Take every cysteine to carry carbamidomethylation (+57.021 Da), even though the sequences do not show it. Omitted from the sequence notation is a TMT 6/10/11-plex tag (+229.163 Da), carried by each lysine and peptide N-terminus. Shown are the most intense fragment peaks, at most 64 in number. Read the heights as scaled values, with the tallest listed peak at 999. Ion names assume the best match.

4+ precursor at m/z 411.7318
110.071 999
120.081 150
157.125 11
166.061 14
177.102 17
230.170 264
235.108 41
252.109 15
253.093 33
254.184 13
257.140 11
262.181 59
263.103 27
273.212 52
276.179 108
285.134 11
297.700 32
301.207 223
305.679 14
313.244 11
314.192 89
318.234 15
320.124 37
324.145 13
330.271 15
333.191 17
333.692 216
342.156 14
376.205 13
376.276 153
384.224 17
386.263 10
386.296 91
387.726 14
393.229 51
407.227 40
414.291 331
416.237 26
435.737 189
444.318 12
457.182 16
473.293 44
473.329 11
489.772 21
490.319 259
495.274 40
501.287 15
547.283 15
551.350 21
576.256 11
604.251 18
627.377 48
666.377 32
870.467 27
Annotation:
y1 +K 376.276
y2 +N 490.319
y3 +H 627.377
y3^2 314.192
y4^2 +F 387.726
y5^2 +G 416.237
y6^2 +F 489.772
y7^2 +D 547.283
b1 +A 301.207
b2 +I 414.291
b3 +H 551.350
b3^2 276.179
b4 +D 666.377
b4^2 333.692
b5^2 +F 407.227
b6 +G 870.467
b6^2 435.737
y2-17 473.293
y3-17^2 305.679
a1 273.212
a2 386.296
int(DF-28) 235.108
int(HN) 252.109
int(HD) 253.093
int(FH-28) 257.140
int(DF) 263.103
int(FH) 285.134
int(DFG) 320.124
int(GFH) 342.156
int(HDFG) 457.182
H immonium 110.071
F immonium 120.081
tag ion 230.170
Peptide call: AIHDFGFHNK
Assignment confidence: 0.99
Runners-up: -
Chemical formula: C71[13C]8H116N18[15N]2O18; Mass error: -0.3 ppm; Cleavages seen: 9 of 9; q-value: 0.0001; Protein: Annexin A10 (Anxa10, A0ABK0L9T9); Residues: 264-273; Species: Rattus norvegicus; Order taken from the database: none

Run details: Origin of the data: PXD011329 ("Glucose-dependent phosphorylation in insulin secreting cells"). In terms of species, the sample is from Rattus norvegicus. Recorded for this sample: strain: INS-1E; material: cell lysate; medium: Krebs-Ringer bicarbonate HEPES buffer; multiplexed conditions: high glucose 16.7 mM and low glucose 2.5 mM at 5, 30 and 60 min. Digestion enzyme: trypsin. MS/MS acquired on LTQ Orbitrap Elite.